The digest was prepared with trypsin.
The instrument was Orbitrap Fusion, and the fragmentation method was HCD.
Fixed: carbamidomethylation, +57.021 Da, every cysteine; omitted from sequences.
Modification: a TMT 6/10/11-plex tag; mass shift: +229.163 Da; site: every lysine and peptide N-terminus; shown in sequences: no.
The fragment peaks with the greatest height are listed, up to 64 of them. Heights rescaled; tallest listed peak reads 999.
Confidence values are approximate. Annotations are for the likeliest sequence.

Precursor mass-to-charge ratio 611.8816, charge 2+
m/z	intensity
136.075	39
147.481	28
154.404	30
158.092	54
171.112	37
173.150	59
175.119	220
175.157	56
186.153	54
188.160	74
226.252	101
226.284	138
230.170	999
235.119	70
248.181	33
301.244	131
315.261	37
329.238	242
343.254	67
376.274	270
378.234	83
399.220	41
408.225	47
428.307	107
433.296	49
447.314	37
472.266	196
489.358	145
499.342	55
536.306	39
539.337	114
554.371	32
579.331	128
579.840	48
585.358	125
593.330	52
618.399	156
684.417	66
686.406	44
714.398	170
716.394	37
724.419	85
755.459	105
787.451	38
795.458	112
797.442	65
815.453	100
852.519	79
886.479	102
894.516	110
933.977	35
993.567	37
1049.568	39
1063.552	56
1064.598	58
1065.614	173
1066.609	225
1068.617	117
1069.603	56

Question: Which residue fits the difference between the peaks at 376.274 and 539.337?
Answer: gap=163.063; residue=tyrosine (Y); residue mass=163.063

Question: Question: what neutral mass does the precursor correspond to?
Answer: 1221.749 Da, calculated as (m/z − 1.00728) × 2.

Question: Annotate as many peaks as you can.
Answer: 376.274 y(1), 539.337 y(2), 724.419 y(4), 795.458 y(5), 894.516 y(6), 329.238 b(1), 428.307 b(2), 499.342 b(3), 684.417 b(5), 301.244 a(1), 136.075 immonium Y, 230.170 tag ion

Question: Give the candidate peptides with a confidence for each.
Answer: VVANAYK
How sure: 95%

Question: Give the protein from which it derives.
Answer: Regulation of nuclear pre-mRNA domain-containing protein 2 (RPRD2, Q5VT52), residues 287 to 293.